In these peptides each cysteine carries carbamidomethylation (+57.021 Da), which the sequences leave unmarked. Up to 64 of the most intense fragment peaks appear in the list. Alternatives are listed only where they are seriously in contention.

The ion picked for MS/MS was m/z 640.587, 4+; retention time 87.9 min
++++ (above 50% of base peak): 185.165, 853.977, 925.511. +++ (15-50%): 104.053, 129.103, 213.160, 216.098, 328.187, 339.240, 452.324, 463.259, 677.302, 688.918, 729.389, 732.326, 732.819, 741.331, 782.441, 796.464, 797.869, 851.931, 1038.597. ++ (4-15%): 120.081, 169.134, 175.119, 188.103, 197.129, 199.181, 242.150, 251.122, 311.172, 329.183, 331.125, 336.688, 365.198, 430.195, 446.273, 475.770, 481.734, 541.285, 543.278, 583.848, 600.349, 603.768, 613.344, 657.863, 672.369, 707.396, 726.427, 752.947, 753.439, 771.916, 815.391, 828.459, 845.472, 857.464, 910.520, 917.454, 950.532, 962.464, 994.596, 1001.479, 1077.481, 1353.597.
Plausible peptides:
1) RQIQSLMCEVDGLRGTNEALLR: 0.90
Modified residues: only the fixed ones
Intensity explained: 11%
Backbone bonds with an ion: 8 of 21
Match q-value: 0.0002
Protein match: Peripherin (Prph, G3X981)
Organism: Mus musculus
Residues whose order the peaks leave open: R1-S5, G12-L21
Matched peaks:
y_1 +R 175.119
y_11++ 600.349
y_12++ +D 657.863
y_13++ +V 707.396
y_14++ +E 771.916
y_15++ +C 851.931
y_16++ +M 917.454
b_5 613.344
b_6 +L 726.427
b_7 +M 857.464
immonium M 104.053
Further peaks fit a co-eluting peptide: VLDSGAPIKIPVGPETLGR, 3+, precursor 640.37. Ions: b_2 213.160, b_3 328.187, y_4 446.273, b_6 543.278, y_6 672.369, y_7 729.389, y_8 828.459, y_9 925.511, b_10 994.596, y_10 1038.597

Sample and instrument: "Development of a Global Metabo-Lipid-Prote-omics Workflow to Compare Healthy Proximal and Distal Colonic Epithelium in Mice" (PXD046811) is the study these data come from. The sample was sourced from Mus musculus. For digestion, trypsin was used. Fragmentation was carried out by HCD, with Q Exactive HF-X as the instrument.